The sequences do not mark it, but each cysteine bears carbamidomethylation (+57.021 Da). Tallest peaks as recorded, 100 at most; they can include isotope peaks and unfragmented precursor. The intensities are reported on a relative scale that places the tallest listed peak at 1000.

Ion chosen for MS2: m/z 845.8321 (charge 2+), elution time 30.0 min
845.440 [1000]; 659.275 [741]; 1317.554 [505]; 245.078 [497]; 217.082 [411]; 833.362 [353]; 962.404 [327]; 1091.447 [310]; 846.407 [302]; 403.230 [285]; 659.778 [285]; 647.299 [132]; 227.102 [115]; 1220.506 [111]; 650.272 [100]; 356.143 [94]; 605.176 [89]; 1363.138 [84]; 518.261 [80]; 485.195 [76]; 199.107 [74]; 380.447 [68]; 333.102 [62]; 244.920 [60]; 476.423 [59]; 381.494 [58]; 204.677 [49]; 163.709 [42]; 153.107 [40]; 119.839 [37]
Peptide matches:
1. DEEPEEEGEEDLRD (prob. 0.99)
Formula: C66H99N17O35
Intensity explained: 67%
Measured neutral mass: 1689.650 Da
Residues whose order the peaks leave open: D1-E2, P4-E5, G8-E9, L12-D14
Interpreted peaks: 659.275 y11++ | 1317.554 y11 | 245.078 b2 | 217.082 a2 | 833.362 y7 | 962.404 y8 | 1091.447 y9 | 403.230 y3 | 659.778 y11++ isotope | 647.299 y5 | 227.102 EP internal | 650.272 y11-H2O++ | 356.143 EEP internal | 518.261 y4 | 199.107 EP-CO internal

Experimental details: The sample derives from Homo sapiens. Fragmentation mode: HCD.